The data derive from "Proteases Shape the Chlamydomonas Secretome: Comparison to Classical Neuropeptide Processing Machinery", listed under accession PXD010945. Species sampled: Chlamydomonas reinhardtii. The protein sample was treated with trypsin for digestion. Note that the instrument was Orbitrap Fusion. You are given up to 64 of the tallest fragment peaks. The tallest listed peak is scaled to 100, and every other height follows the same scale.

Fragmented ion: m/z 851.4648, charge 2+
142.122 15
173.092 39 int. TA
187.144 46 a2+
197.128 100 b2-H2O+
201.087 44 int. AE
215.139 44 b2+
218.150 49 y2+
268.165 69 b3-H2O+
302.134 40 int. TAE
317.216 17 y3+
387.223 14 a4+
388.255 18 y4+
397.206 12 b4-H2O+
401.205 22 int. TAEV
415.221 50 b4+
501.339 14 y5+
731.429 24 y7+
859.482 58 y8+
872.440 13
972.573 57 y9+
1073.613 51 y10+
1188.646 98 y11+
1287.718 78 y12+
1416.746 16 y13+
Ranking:
#1 LTAEVDTLQTELAVAK - very strong, 99%
Elemental formula: C74H128N18O27; Precursor error: -2.7 ppm; Explained intensity: 97%; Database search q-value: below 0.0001; Neutral mass: 1700.915 Da; Order not shown by the fragments: L1-T2, T10-E11, A15-K16